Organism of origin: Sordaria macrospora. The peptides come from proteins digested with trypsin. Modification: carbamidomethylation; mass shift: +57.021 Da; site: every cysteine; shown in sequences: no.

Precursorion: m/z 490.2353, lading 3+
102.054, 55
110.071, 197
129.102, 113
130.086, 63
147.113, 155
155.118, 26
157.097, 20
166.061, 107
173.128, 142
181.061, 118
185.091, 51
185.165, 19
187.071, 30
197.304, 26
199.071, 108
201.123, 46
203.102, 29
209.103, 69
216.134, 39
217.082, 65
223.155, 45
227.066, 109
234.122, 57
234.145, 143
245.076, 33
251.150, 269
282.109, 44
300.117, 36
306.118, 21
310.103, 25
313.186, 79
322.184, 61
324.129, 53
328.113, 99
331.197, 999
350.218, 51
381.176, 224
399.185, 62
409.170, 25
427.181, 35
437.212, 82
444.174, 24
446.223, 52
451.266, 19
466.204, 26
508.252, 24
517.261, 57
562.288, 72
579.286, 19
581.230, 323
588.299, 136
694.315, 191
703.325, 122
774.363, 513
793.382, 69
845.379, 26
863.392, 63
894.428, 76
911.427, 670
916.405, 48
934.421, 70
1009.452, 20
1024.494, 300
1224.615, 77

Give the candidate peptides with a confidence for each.
EDTVIHADAADPSK - confident

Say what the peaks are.
m/z 147.11: y1
m/z 234.15: y2
m/z 331.20: y3
m/z 446.22: y4
m/z 517.26: y5
m/z 588.30: y6
m/z 703.33: y7
m/z 774.36: y8
m/z 911.43: y9
m/z 1024.49: y10
m/z 562.29: y11^2+
m/z 1224.62: y12
m/z 245.08: b2
m/z 129.10: y1-H2O
m/z 130.09: y1-NH3
m/z 216.13: y2-H2O
m/z 313.19: y3-H2O
m/z 157.10: y3-H2O^2+
m/z 227.07: b2-H2O
m/z 328.11: b3-H2O
m/z 427.18: b4-H2O
m/z 863.39: b8-H2O
m/z 934.42: b9-H2O
m/z 102.05: a1
m/z 217.08: a2
m/z 173.13: int TV-CO
m/z 185.09: int PS
m/z 187.07: int AD
m/z 201.12: int TV
m/z 209.10: int HA
m/z 223.16: int IH-CO
m/z 251.15: int IH
m/z 282.11: int DPS-H2O
m/z 300.12: int DPS
m/z 322.18: int IHA
m/z 324.13: int HAD
m/z 350.22: int VIH
m/z 437.21: int IHAD
m/z 451.27: int TVIH
m/z 110.07: imm. H

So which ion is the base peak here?
The peak at m/z 331.197 comes from y3, that is, the last 3 residues (PSK), charge 1+.

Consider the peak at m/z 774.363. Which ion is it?
That peak, m/z 774.363, is y8: the last 8 residues (ADAADPSK), charge 1+.

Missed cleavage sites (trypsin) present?
Missed cleavages: none.

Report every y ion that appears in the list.
y1, y2, y3, y4, y5, y6, y7, y8, y9, y10, y11 and y12.